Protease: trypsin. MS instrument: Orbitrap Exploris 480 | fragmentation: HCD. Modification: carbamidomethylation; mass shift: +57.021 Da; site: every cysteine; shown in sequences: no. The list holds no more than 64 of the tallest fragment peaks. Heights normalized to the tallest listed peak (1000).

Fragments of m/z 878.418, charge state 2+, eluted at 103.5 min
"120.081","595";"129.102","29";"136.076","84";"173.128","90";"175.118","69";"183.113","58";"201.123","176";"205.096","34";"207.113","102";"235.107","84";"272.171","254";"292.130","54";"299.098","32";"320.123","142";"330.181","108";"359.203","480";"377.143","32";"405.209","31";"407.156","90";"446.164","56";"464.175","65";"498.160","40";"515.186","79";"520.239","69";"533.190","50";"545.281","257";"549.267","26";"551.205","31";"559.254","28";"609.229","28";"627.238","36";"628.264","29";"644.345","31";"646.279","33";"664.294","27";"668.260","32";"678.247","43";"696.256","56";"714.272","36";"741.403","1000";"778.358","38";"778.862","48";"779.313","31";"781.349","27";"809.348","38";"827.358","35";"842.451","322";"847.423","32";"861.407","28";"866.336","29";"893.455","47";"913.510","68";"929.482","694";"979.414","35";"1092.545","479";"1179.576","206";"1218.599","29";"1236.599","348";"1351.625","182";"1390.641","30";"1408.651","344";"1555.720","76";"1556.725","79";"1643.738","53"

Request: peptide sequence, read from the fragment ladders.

The neutral mass of the precursor (m/z 878.418, 2+) is 1754.821 Da.

Starting from water plus a proton (19.018), the y series reads from the C-terminus:
y1 175.118: +156.100 = R
y2 272.171: +97.053 = P
y3 359.203: +87.032 = S
y4 545.281: +186.078 = W
y5 644.345: +99.064 = V
y6 741.403: +97.058 = P
y7 842.451: +101.048 = T
y8 929.482: +87.031 = S
y9 1092.545: +163.063 = Y
y10 1179.576: +87.031 = S
y11 1236.599: +57.023 = G
y12 1351.625: +115.026 = D
y13 1408.651: +57.026 = G
y14 1555.720: +147.069 = F
MH+ exceeds the last y ion by 200.11, corresponding to maybe L/I + S, or T + V; order not shown

The b series is read from the N-terminus and starts from a proton (1.007):
b2 201.123: +200.116 = maybe L/I + S, or T + V; order not shown
b4 405.209: +204.086 = maybe F + G; order not shown
b5 520.239: +115.030 = D
b7 664.294: +144.055 = maybe G + S; order not shown
b8 827.358: +163.064 = Y

From these steps alone: <gap 200.116>FGDGSYSTPVWSPR.

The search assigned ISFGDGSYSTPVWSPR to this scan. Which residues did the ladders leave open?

Gap 200.116 -> IS (200.116)
The peptide's calculated mass is 1754.826 Da.

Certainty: 99%
Assigned peaks: 120.081 (imm. F), 136.076 (imm. Y), 173.128 (a2+), 175.118 (y1+), 183.113 (b2-H2O+), 201.123 (b2+), 205.096 (int. FG), 207.113 (int. SF-CO), 235.107 (int. SF), 272.171 (y2+), 292.130 (int. SFG), 320.123 (int. FGD), 330.181 (b3-H2O+), 359.203 (y3+), 377.143 (int. FGDG), 405.209 (b4+), 407.156 (int. SFGD), 520.239 (b5+), 545.281 (y4+), 559.254 (b6-H2O+), 644.345 (y5+), 646.279 (b7-H2O+), 664.294 (b7+), 741.403 (y6+), 778.358 (y14++), 778.862 (y14++ isotope), 809.348 (b8-H2O+), 827.358 (b8+), 842.451 (y7+), 929.482 (y8+), 1092.545 (y9+), 1179.576 (y10+), 1236.599 (y11+), 1351.625 (y12+), 1390.641 (y13-H2O+), 1408.651 (y13+), 1555.720 (y14+), 1556.725 (y14+ isotope)